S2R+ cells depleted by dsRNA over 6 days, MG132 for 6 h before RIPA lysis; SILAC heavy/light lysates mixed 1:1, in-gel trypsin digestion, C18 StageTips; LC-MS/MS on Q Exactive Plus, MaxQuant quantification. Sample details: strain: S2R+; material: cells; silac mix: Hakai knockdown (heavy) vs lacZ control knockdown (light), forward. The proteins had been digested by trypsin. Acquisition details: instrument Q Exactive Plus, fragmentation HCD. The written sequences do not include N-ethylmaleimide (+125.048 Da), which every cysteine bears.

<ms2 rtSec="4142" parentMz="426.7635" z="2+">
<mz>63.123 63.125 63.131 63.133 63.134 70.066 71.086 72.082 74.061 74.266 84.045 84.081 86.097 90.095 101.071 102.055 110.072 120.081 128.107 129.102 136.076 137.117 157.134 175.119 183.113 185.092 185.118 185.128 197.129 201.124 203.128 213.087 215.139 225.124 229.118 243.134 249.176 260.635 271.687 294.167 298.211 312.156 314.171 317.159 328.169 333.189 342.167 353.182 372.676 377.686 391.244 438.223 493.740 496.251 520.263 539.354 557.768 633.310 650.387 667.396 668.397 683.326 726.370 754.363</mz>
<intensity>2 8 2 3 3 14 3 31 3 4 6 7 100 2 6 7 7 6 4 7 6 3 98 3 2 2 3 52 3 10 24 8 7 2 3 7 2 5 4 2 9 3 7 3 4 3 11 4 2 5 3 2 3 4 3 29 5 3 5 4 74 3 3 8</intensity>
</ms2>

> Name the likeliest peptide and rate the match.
{"ALELQIR(+10)": 0.95}

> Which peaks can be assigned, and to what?
* 84.045 = immonium E-18
* 86.097 = immonium L/I
* 101.071 = immonium Q
* 102.055 = immonium E
* 157.134 = a2
* 185.128 = b2
* 215.139 = int(LE-28)
* 225.124 = int(LE-18)
* 243.134 = int(LE)
* 298.211 = y2
* 314.171 = b3
* 391.244 = y6^2
* 539.354 = y4
* 650.387 = b6-18
* 668.397 = b6